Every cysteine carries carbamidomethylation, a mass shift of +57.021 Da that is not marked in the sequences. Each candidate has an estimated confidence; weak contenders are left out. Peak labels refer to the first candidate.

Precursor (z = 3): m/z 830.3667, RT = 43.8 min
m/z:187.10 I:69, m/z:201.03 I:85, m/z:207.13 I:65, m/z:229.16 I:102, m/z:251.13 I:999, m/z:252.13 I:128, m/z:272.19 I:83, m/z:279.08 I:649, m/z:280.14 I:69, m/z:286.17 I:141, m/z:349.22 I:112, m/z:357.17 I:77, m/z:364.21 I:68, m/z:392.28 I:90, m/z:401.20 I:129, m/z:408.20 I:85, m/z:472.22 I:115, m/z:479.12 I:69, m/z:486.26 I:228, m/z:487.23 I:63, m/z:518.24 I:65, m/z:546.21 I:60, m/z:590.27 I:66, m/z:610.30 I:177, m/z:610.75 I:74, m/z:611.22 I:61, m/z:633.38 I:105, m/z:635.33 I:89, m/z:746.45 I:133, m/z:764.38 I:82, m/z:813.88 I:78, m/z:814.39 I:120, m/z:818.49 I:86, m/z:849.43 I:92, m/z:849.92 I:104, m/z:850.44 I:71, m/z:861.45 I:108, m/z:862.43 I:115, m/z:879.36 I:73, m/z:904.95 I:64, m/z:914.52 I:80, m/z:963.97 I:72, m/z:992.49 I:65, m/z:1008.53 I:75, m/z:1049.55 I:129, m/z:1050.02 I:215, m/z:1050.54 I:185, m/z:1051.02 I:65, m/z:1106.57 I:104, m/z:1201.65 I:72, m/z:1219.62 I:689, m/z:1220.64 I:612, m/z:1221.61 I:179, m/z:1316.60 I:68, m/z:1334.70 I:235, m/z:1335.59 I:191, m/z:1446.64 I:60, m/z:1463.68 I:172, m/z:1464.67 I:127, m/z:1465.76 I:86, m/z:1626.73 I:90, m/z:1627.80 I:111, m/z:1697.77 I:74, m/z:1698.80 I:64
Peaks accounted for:
ion	m/z
y3 +SDK	349.22
y4 +H	486.26
y5 +F	633.38
y6 +L	746.45
y7 +D	861.45
y8 +F	1008.53
y10 +PN	1219.62
y10²⁺	610.30
y11 +D	1334.70
y12 +E	1463.68
y13 +Y	1626.73
y13²⁺	813.88
y14 +A	1697.77
y14²⁺	849.43
y18²⁺	1049.55
b2 +DY	279.08
b3 +I	392.28
y10-H2O	1201.65
y11-H2O	1316.60
y12-NH3	1446.64
y15-H2O²⁺	904.95
b5-H2O	546.21
a2	251.13
a3	364.21
a6	635.33
a7	764.38
y4+i	487.23
y10+i	1220.64
y11+i	1335.59
y12+i	1464.67
y13+i	1627.80
y14+i	1698.80
Likeliest peptide: DYIGDVEAYEDPNFDLFHSDK (very strong, 99%)
PTMs: none | Chemical formula: C112H153N25O40 | Calculated monoisotopic mass: 2488.0707 Da | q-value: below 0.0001 | Source protein: UDP-glucose/GDP-mannose dehydrogenase (Nmar_0094, A9A133) | Residues: 322-342 | Protein's organism: Nitrosopumilus maritimus

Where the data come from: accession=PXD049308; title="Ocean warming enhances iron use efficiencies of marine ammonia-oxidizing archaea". The biological source of the sample is Nitrosopumilus maritimus SCM1. Conditions of this sample: strain: SCM1; material: whole cells; medium: trace metal clean medium with 1 mM ammonia. Enzyme used for proteolysis: trypsin. Which instrument? Orbitrap Fusion. Fragment tolerance: 0.5 m/z.